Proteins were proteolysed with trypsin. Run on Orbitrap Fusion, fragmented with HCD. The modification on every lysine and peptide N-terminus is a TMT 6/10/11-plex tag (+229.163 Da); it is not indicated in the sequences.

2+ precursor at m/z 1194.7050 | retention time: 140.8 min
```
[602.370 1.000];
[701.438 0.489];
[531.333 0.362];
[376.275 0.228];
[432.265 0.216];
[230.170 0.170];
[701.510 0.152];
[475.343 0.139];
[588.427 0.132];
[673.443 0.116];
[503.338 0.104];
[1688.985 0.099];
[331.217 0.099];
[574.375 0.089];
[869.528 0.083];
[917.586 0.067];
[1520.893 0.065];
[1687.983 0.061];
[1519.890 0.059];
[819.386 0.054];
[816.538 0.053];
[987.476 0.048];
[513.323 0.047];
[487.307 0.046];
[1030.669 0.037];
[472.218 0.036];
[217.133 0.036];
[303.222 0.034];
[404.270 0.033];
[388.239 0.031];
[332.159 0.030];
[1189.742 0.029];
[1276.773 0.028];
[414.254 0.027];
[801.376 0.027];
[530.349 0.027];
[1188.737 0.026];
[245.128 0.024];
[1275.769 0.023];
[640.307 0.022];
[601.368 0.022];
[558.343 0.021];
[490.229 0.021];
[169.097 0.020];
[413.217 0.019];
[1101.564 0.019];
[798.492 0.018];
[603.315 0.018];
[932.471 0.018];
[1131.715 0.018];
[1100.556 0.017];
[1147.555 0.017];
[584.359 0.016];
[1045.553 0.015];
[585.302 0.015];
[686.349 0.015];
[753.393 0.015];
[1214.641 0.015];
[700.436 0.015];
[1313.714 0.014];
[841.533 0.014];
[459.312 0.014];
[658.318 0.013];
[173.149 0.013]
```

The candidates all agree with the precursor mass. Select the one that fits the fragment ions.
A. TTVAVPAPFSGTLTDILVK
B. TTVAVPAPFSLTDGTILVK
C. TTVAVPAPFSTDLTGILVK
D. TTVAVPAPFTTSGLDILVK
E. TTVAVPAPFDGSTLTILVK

Candidate A: TTVAVPAPFSGTLTDILVK. How many b and y ions does each candidate match? 19 for A, 15 for B, 15 for C, 15 for D and 14 for E.

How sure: probable
Peaks accounted for: 376.275 y1, 475.343 y2, 588.427 y3, 701.510 y4, 816.538 y5, 917.586 y6, 1030.669 y7, 1131.715 y8, 1188.737 y9, 1275.769 y10, 1519.890 y12, 1687.983 y14, 331.217 b1, 432.265 b2, 531.333 b3, 602.370 b4, 701.438 b5, 798.492 b6, 869.528 b7, 414.254 b2-H2O, 513.323 b3-H2O, 584.359 b4-H2O, 303.222 a1, 404.270 a2, 503.338 a3, 574.375 a4, 673.443 a5, 841.533 a7, 169.097 internal PA, 217.133 internal PF-CO, 245.128 internal PF, 332.159 internal PFS, 413.217 internal PAPF, 490.229 internal PFSGT, 603.315 internal PFSGTL, 230.170 whole tag, 1189.742 y9 iso1, 1276.773 y10 iso1, 1520.893 y12 iso1, 1688.985 y14 iso1